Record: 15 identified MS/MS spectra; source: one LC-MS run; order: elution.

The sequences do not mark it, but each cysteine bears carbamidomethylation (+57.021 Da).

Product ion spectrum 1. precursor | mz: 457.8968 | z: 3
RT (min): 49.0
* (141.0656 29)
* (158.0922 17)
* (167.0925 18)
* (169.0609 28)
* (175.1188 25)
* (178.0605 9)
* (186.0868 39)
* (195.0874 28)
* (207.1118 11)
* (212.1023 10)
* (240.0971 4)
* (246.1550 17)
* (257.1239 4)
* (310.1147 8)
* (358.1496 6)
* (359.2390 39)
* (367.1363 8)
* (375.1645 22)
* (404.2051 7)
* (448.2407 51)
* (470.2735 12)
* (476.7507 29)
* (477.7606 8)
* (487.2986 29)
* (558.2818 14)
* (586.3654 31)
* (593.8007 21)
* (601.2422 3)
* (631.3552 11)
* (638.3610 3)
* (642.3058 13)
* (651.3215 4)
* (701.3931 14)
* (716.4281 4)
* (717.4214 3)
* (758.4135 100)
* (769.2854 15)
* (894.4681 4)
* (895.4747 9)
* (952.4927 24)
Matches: {"ANAYGHGDVQLAR": "high"}
Elemental formula: C58H90N20O19
Monoisotopic mass: 1370.6691 Da
Explained intensity: 82%
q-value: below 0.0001
Peaks accounted for: 175.1188 y1 +R | 246.1550 y2 +A | 359.2390 y3 +L | 487.2986 y4 +Q | 586.3654 y5 +V | 701.3931 y6 +D | 758.4135 y7 +G | 895.4747 y8 +H | 448.2407 y8^2 | 952.4927 y9 +G | 476.7507 y9^2 | 558.2818 y10^2 +Y | 593.8007 y11^2 +A | 186.0868 b2 +AN | 257.1239 b3 +A | 470.2735 y4-NH3 | 642.3058 y12-NH3^2 | 169.0609 b2-NH3 | 240.0971 b3-NH3 | 769.2854 b8-NH3 | 158.0922 a2 | 167.0925 int. GH-CO | 195.0874 int. GH | 310.1147 int. HGD | 358.1496 int. YGH | 367.1363 int. GHGD

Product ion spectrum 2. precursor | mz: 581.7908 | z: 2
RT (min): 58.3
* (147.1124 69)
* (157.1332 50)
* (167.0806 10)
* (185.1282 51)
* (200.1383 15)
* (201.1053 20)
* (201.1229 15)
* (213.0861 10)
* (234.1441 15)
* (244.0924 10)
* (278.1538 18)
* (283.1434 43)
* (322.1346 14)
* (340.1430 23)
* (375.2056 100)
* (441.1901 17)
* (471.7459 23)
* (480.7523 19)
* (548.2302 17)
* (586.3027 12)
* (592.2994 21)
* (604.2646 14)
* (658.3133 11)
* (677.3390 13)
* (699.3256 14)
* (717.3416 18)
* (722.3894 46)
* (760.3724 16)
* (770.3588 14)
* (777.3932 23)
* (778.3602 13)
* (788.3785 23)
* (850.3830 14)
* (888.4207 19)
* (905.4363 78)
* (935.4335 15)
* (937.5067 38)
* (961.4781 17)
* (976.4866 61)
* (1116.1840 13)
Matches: {"AMHTYLAPMK": "high"}
Elemental formula: C52H83N13O13S2
Monoisotopic mass: 1161.5675 Da
Explained intensity: 48%
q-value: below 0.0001
Peaks accounted for: 147.1124 y1 +K | 278.1538 y2 +M | 375.2056 y3 +P | 722.3894 y6 +YLA | 480.7523 y8^2 +HT | 340.1430 b3 +AMH | 441.1901 b4 +T | 717.3416 b6 +YL | 788.3785 b7 +A | 471.7459 y8-H2O^2 | 322.1346 b3-H2O | 699.3256 b6-H2O | 770.3588 b7-H2O | 157.1332 int. LA-CO | 185.1282 int. LA

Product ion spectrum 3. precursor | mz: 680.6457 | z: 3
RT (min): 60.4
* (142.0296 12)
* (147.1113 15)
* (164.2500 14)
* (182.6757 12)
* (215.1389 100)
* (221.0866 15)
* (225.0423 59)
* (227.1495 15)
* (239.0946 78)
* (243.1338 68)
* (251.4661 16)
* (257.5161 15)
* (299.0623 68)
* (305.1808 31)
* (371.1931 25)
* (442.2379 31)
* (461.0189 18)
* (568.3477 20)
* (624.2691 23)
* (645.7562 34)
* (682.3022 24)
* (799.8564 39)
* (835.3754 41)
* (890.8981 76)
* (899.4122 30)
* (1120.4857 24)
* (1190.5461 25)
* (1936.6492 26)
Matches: {"LEQAAEAHAMMEASQHTGK": "fairly high"}
Elemental formula: C83H134N26O30S2
Monoisotopic mass: 2038.9201 Da
Explained intensity: 50%
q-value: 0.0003
Peaks accounted for: 147.1113 y1 +K | 305.1808 y3 +TG | 1190.5461 y11 | 835.3754 y16^2 | 899.4122 y17^2 +Q | 243.1338 b2 +LE | 371.1931 b3 +Q | 442.2379 b4 +A | 799.8564 b15^2 | 890.8981 y17-NH3^2 | 215.1389 a2

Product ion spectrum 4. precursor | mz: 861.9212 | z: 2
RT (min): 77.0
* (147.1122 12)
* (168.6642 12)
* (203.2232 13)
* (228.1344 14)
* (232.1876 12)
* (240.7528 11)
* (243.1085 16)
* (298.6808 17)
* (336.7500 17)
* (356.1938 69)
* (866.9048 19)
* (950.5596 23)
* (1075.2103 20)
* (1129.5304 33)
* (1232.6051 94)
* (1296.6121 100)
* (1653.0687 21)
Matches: {"LNQAPAGYATIEAM(+15.99)EK": "fairly high"}
Elemental formula: C74H119N19O26S
Monoisotopic mass: 1721.8294 Da
Explained intensity: 39%
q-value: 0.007
Peaks accounted for: 147.1122 y1 +K | 1296.6121 y12 | 228.1344 b2 +LN | 356.1938 b3 +Q

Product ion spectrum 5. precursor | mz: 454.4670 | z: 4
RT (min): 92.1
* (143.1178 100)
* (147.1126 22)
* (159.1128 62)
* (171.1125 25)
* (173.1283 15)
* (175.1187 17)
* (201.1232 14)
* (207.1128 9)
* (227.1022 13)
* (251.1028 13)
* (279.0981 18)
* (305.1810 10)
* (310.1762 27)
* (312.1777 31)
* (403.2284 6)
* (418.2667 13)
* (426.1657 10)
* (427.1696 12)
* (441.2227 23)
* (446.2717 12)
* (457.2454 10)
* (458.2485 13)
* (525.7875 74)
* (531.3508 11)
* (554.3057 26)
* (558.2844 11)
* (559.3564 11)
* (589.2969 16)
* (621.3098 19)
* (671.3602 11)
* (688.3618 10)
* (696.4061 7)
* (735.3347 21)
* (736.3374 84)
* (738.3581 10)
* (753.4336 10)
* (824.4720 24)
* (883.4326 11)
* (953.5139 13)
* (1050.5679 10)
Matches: {"SVM(+15.99)GQYHLDDVLEHR": "fairly high"}
Elemental formula: C77H119N23O26S
Monoisotopic mass: 1813.8417 Da
Explained intensity: 21%
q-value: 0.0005
Peaks accounted for: 175.1187 y1 +R | 312.1777 y2 +H | 441.2227 y3 +E | 554.3057 y4 +L | 883.4326 y7 +DDV | 558.2844 y9-H2O^2 | 159.1128 a2
Probable second peptide in the scan: LSLPEAGHLTGLR, 3+, precursor 455.26. Ions: 201.1232 b2 | 446.2717 y4 | 559.3564 y5 | 753.4336 y7 | 824.4720 y8 | 953.5139 y9 | 1050.5679 y10

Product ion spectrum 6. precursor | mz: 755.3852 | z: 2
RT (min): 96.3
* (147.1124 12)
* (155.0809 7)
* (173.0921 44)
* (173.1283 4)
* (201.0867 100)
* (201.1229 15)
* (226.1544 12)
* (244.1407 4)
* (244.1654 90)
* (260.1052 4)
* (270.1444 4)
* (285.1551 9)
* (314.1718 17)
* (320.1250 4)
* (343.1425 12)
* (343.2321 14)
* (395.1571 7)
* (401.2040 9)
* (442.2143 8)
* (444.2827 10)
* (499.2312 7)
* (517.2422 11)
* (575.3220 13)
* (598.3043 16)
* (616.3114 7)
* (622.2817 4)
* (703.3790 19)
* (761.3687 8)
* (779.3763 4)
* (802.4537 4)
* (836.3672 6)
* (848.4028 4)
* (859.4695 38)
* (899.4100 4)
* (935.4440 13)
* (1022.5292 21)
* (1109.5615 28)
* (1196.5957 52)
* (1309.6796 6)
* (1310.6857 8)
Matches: {"AEISSYGVQMTVPK": "high"}
Elemental formula: C66H108N16O22S
Monoisotopic mass: 1508.7545 Da
Explained intensity: 83%
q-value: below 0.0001
Peaks accounted for: 147.1124 y1 +K | 244.1654 y2 +P | 343.2321 y3 +V | 444.2827 y4 +T | 575.3220 y5 +M | 703.3790 y6 +Q | 802.4537 y7 +V | 859.4695 y8 +G | 1022.5292 y9 +Y | 1109.5615 y10 +S | 1196.5957 y11 +S | 1309.6796 y12 +I | 201.0867 b2 +AE | 314.1718 b3 +I | 401.2040 b4 +S | 935.4440 b9 | 226.1544 y2-H2O | 173.0921 a2 | 173.1283 int. IS-CO | 201.1229 int. IS | 260.1052 int. QM | 285.1551 int. GVQ | 395.1571 int. SSYG | 1310.6857 y12 isotope

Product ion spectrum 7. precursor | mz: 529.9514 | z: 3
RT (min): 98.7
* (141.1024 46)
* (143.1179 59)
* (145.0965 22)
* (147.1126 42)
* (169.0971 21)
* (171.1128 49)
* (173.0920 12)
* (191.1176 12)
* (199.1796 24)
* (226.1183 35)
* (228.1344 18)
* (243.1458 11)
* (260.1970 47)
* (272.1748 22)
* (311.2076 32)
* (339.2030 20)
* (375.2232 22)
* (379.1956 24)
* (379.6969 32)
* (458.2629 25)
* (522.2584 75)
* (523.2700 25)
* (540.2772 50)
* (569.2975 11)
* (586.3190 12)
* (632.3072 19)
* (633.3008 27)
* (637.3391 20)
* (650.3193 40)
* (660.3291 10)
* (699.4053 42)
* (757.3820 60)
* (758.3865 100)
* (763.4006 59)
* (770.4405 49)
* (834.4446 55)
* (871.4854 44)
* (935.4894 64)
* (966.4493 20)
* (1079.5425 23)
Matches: {"VAGSPAGITALQM(+15.99)DIK": "high"}
Elemental formula: C68H118N18O23S
Monoisotopic mass: 1586.8338 Da
Explained intensity: 69%
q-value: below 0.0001
Peaks accounted for: 147.1126 y1 +K | 260.1970 y2 +I | 375.2232 y3 +D | 522.2584 y4 +M(+15.99) | 650.3193 y5 +Q | 763.4006 y6 +L | 834.4446 y7 +A | 935.4894 y8 +T | 637.3391 y12^2 | 171.1128 b2 +VA | 228.1344 b3 +G | 540.2772 b7 | 458.2629 y4-CH4SO | 586.3190 y5-CH4SO | 632.3072 y5-H2O | 699.4053 y6-CH4SO | 770.4405 y7-CH4SO | 871.4854 y8-CH4SO | 143.1179 a2 | 141.1024 int. PA-CO | 145.0965 int. TA-CO | 169.0971 int. PA | 173.0920 int. TA | 226.1183 int. PAG | 339.2030 int. PAGI

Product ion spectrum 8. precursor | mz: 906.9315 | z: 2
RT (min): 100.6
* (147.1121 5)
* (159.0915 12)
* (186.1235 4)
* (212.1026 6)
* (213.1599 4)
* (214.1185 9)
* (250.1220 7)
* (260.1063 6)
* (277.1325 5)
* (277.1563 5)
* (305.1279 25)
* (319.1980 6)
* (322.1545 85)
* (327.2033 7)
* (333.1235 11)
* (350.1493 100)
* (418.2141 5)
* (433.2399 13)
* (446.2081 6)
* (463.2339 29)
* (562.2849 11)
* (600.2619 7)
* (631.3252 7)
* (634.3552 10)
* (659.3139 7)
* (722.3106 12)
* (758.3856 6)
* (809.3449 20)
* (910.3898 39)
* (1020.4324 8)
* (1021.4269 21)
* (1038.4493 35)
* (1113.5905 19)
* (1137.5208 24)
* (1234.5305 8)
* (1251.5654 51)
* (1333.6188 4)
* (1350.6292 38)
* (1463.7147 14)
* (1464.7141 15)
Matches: {"WYIVNVQTSCENTAK": "high"}
Elemental formula: C79H121N21O26S
Monoisotopic mass: 1811.8512 Da
Explained intensity: 76%
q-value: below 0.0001
Peaks accounted for: 147.1121 y1 +K | 319.1980 y3 +TA | 433.2399 y4 +N | 562.2849 y5 +E | 722.3106 y6 +C | 809.3449 y7 +S | 910.3898 y8 +T | 1038.4493 y9 +Q | 1137.5208 y10 +V | 1350.6292 y12 +VN | 1463.7147 y13 +I | 350.1493 b2 +WY | 463.2339 b3 +I | 1020.4324 y9-H2O | 1021.4269 y9-NH3 | 1234.5305 y11-NH3 | 659.3139 b5-NH3 | 758.3856 b6-NH3 | 322.1545 a2 | 186.1235 int. VN-CO | 213.1599 int. IV | 214.1185 int. VN | 277.1563 int. YI | 327.2033 int. IVN | 159.0915 imm. W | 1464.7141 y13 isotope

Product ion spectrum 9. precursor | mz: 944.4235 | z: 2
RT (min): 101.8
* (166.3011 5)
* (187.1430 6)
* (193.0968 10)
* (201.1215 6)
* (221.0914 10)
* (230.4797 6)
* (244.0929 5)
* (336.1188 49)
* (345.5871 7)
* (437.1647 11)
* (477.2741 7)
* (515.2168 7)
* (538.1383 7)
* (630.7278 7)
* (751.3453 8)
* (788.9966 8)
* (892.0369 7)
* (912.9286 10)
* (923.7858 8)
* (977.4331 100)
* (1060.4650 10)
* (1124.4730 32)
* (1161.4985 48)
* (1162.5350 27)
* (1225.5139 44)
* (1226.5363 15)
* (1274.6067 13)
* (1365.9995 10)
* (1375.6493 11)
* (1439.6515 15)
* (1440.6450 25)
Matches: {"GYDITLTM(+15.99)PETMSQER": "fairly high"}
Elemental formula: C78H126N20O30S2
Monoisotopic mass: 1886.8390 Da
Explained intensity: 61%
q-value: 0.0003
Peaks accounted for: 751.3453 y6 | 977.4331 y8 +PE | 1124.4730 y9 +M(+15.99) | 1225.5139 y10 +T | 1439.6515 y12 +TL | 221.0914 b2 +GY | 336.1188 b3 +D | 1060.4650 y9-CH4SO | 1274.6067 y11-CH4SO | 1375.6493 y12-CH4SO | 193.0968 a2 | 1440.6450 y12 isotope

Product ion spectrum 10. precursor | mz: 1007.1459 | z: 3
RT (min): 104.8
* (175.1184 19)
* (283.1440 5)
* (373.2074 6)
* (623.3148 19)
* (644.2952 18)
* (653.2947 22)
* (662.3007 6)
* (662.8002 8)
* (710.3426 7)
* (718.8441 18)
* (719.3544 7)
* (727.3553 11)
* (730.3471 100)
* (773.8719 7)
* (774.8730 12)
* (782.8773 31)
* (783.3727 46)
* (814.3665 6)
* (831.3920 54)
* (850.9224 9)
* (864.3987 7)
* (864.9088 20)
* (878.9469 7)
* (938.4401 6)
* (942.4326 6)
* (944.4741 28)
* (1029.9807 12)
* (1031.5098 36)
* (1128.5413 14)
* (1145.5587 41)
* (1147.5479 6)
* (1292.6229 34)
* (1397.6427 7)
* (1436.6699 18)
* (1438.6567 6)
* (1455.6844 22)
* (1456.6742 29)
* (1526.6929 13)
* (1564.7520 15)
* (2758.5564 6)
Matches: {"EGVSIHPYHDSTLQYFNSLTPSQQDR": "fairly high"}
Elemental formula: C132H195N37O45
Monoisotopic mass: 3018.4108 Da
Explained intensity: 73%
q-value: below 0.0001
Peaks accounted for: 175.1184 y1 +R | 730.3471 y6 | 831.3920 y7 +T | 944.4741 y8 +L | 1031.5098 y9 +S | 1145.5587 y10 +N | 1292.6229 y11 +F | 1455.6844 y12 +Y | 623.3148 b6 | 662.3007 b12^2 | 1436.6699 b13 +L | 718.8441 b13^2 | 1564.7520 b14 +Q | 782.8773 b14^2 | 864.3987 b15^2 +Y | 814.3665 y7-NH3 | 1438.6567 y12-NH3 | 783.3727 y13-H2O^2 | 653.2947 b12-H2O^2 | 773.8719 b14-H2O^2 | 662.8002 b12^2 isotope

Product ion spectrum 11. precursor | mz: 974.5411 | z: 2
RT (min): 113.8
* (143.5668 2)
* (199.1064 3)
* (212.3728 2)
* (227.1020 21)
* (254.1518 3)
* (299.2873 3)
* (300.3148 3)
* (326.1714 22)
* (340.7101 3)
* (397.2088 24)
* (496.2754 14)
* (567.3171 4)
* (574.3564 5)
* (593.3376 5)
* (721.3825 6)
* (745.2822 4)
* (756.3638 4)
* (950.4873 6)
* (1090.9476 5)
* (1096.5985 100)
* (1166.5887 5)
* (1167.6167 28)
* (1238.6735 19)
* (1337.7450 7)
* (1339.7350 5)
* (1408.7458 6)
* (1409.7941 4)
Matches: {"TIPEVAVAAPPVNDSLQVK": "fairly high"}
Elemental formula: C87H146N22O28
Monoisotopic mass: 1947.0677 Da
Explained intensity: 70%
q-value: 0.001
Peaks accounted for: 574.3564 y5 | 1096.5985 y10 | 1238.6735 y12 +AA | 1337.7450 y13 +V | 199.1064 int. PE-CO | 227.1020 int. PE | 326.1714 int. PEV | 397.2088 int. PEVA | 496.2754 int. PEVAV | 567.3171 int. PEVAVA

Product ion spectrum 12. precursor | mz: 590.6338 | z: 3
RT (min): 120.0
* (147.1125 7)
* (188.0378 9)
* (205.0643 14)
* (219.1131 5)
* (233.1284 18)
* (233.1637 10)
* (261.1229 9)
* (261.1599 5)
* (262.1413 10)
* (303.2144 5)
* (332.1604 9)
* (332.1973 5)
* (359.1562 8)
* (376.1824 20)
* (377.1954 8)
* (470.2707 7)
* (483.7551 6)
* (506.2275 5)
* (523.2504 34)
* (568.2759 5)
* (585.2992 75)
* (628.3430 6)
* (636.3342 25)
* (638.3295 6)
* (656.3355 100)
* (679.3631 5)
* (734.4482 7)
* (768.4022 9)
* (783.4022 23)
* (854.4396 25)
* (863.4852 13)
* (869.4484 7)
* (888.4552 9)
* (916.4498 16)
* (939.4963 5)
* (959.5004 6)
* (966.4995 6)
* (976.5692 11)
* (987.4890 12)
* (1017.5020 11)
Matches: {"RIAEDAPYAFLFNDK": "high"}
Elemental formula: C82H120N20O24
Monoisotopic mass: 1768.8784 Da
Explained intensity: 82%
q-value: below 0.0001
Peaks accounted for: 147.1125 y1 +K | 262.1413 y2 +D | 376.1824 y3 +N | 523.2504 y4 +F | 636.3342 y5 +L | 783.4022 y6 +F | 854.4396 y7 +A | 1017.5020 y8 +Y | 470.2707 b4 | 585.2992 b5 +D | 656.3355 b6 +A | 377.1954 b7^2 +P | 916.4498 b8 +Y | 987.4890 b9 +A | 359.1562 y3-NH3 | 506.2275 y4-NH3 | 568.2759 b5-NH3 | 638.3295 b6-H2O | 628.3430 a6 | 888.4552 a8 | 219.1131 int. AF | 233.1284 int. PY-CO | 233.1637 int. FL-CO | 261.1229 int. PY | 261.1599 int. FL | 332.1604 int. APY | 332.1973 int. AFL

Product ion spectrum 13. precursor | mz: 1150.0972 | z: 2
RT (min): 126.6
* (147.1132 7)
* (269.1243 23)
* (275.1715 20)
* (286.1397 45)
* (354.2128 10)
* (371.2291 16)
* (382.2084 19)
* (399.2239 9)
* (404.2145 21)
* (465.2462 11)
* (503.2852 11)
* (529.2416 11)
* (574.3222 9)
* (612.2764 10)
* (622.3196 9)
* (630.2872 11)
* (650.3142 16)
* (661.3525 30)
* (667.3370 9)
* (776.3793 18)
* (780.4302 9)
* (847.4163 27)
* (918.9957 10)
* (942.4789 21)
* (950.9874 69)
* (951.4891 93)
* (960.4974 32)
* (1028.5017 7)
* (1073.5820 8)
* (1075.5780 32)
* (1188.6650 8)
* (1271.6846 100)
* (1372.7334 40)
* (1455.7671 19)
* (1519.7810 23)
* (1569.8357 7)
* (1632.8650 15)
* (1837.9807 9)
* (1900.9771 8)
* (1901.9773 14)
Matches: {"LGDLPGNLM(+15.99)TPTILADSAVEGAK": "high"}
Elemental formula: C99H167N25O35S
Monoisotopic mass: 2298.1777 Da
Explained intensity: 85%
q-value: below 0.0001
Peaks accounted for: 147.1132 y1 +K | 275.1715 y3 +GA | 404.2145 y4 +E | 503.2852 y5 +V | 574.3222 y6 +A | 661.3525 y7 +S | 776.3793 y8 +D | 847.4163 y9 +A | 960.4974 y10 +L | 1073.5820 y11 +I | 1271.6846 y13 +PT | 1372.7334 y14 +T | 1519.7810 y15 +M(+15.99) | 1632.8650 y16 +L | 1900.9771 y19 +PGN | 950.9874 y19^2 | 286.1397 b3 +LGD | 399.2239 b4 +L | 667.3370 b7 +PGN | 780.4302 b8 +L | 1028.5017 b10 +M(+15.99)T | 1455.7671 y15-CH4SO | 918.9957 y19-CH4SO^2 | 650.3142 b7-NH3 | 371.2291 a4 | 269.1243 int. PGN | 382.2084 int. LPGN | 529.2416 int. PGNLM(+15.99) | 951.4891 y19^2 isotope | 1901.9773 y19 isotope

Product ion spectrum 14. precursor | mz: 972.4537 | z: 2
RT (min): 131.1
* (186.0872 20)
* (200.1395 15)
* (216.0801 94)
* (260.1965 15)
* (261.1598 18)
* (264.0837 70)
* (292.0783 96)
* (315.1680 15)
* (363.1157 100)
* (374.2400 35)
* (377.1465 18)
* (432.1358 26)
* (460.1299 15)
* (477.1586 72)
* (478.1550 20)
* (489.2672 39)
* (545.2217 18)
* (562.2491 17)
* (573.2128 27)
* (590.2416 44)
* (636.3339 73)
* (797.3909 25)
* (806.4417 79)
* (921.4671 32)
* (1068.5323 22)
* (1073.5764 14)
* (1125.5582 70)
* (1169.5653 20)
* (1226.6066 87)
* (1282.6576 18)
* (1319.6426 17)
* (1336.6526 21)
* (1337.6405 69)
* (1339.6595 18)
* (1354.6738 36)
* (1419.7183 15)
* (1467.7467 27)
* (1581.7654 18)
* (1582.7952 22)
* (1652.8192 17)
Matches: {"CMANIQTGFDGIFDNLK": "high"}
Elemental formula: C84H130N22O27S2
Monoisotopic mass: 1942.8917 Da
Explained intensity: 76%
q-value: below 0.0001
Peaks accounted for: 260.1965 y2 +LK | 374.2400 y3 +N | 489.2672 y4 +D | 636.3339 y5 +F | 806.4417 y7 +GI | 921.4671 y8 +D | 1068.5323 y9 +F | 1125.5582 y10 +G | 1226.6066 y11 +T | 1354.6738 y12 +Q | 1467.7467 y13 +I | 1652.8192 y15 +AN | 292.0783 b2 +CM | 363.1157 b3 +A | 477.1586 b4 +N | 590.2416 b5 +I | 1336.6526 y12-H2O | 1337.6405 y12-NH3 | 460.1299 b4-NH3 | 573.2128 b5-NH3 | 264.0837 a2 | 562.2491 a5 | 186.0872 int. AN | 261.1598 int. IF | 377.1465 int. FDN

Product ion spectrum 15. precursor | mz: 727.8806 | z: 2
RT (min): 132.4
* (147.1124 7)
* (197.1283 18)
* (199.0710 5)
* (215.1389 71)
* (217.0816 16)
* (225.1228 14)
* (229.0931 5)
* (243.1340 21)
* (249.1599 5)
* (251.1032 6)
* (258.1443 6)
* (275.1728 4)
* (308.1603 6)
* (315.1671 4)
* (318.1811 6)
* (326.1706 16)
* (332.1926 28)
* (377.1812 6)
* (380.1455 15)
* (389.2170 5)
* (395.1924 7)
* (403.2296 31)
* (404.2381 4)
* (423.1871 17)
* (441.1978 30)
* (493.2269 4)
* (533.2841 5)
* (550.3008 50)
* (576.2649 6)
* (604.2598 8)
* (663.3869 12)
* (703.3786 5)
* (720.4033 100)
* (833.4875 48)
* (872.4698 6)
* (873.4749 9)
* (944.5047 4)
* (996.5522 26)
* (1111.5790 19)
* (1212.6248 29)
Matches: {"ELTDYLGIFAGQK": "high"}
Elemental formula: C67H103N15O21
Monoisotopic mass: 1453.7453 Da
Explained intensity: 85%
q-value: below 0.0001
Peaks accounted for: 147.1124 y1 +K | 275.1728 y2 +Q | 332.1926 y3 +G | 403.2296 y4 +A | 550.3008 y5 +F | 663.3869 y6 +I | 720.4033 y7 +G | 833.4875 y8 +L | 996.5522 y9 +Y | 1111.5790 y10 +D | 1212.6248 y11 +T | 243.1340 b2 +EL | 258.1443 y2-NH3 | 315.1671 y3-NH3 | 703.3786 y7-NH3 | 225.1228 b2-H2O | 326.1706 b3-H2O | 441.1978 b4-H2O | 604.2598 b5-H2O | 215.1389 a2 | 199.0710 int. TD-H2O | 217.0816 int. TD | 318.1811 int. GIF | 380.1455 int. TDY | 389.2170 int. GIFA | 493.2269 int. LTDY

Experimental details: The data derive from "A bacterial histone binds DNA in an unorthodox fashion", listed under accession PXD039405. The sample: organism: Bdellovibrio bacteriovorus; material: cells; extract: whole cell extract; method: Q Exactive, HCD, 120 min gradient. The peptides come from proteins digested with trypsin. The spectra were recorded with HCD fragmentation.